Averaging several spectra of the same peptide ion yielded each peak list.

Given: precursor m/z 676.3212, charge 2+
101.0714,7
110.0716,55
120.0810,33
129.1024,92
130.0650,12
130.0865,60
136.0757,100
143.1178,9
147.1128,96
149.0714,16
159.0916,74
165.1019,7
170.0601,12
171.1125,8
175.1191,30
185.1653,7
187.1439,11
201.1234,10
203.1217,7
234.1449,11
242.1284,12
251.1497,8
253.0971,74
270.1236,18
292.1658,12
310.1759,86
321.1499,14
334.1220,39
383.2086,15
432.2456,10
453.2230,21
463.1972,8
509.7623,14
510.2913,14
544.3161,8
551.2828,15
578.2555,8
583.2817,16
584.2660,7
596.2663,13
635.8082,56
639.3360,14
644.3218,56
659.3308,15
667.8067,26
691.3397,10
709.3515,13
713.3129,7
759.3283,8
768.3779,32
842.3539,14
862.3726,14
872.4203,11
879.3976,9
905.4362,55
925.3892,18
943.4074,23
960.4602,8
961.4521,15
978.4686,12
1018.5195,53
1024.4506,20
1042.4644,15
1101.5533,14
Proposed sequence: WM[Oxidation]LHEETVYK (99%)
Formula: C62H90N14O18S
Bonds covered: 9 of 9
Protein: Acid stress chaperone HdeB (hdeB, P0AET2)
Position in protein: 56-65
Residues the ladder does not order: none
Peak annotations:
101.0714,7 = unknown
110.0716,55 = Imm-H
120.0810,33 = unknown
129.1024,92 = y(1)-H2O
130.0650,12 = unknown
130.0865,60 = y(1)-NH3
136.0757,100 = Imm-Y
143.1178,9 = unknown
147.1128,96 = y(1)
149.0714,16 = unknown
159.0916,74 = Imm-W
165.1019,7 = unknown
170.0601,12 = unknown
171.1125,8 = unknown
175.1191,30 = unknown
185.1653,7 = unknown
187.1439,11 = unknown
201.1234,10 = TV internal
203.1217,7 = unknown
234.1449,11 = unknown
242.1284,12 = unknown
251.1497,8 = LH internal
253.0971,74 = unknown
270.1236,18 = b(2)-CH4SO
292.1658,12 = y(2)-H2O
310.1759,86 = y(2)
321.1499,14 = unknown
334.1220,39 = b(2)
383.2086,15 = b(3)-CH4SO
432.2456,10 = unknown
453.2230,21 = y(7)^2
463.1972,8 = b(7)-H2O^2
509.7623,14 = y(8)^2
510.2913,14 = y(4)
544.3161,8 = unknown
551.2828,15 = y(9)-CH4SO^2
578.2555,8 = unknown
583.2817,16 = y(9)^2
584.2660,7 = b(4)
596.2663,13 = unknown
635.8082,56 = unknown
639.3360,14 = y(5)
644.3218,56 = p-CH4SO^2
659.3308,15 = unknown
667.8067,26 = p-NH3^2
691.3397,10 = unknown
709.3515,13 = unknown
713.3129,7 = b(5)
759.3283,8 = unknown
768.3779,32 = y(6)
842.3539,14 = b(6)
862.3726,14 = unknown
872.4203,11 = unknown
879.3976,9 = b(7)-CH4SO
905.4362,55 = y(7)
925.3892,18 = b(7)-H2O
943.4074,23 = b(7)
960.4602,8 = unknown
961.4521,15 = unknown
978.4686,12 = b(8)-CH4SO
1018.5195,53 = y(8)
1024.4506,20 = b(8)-H2O
1042.4644,15 = b(8)
1101.5533,14 = y(9)-CH4SO

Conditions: Species of origin: Escherichia coli. MS2 fragmentation method: HCD.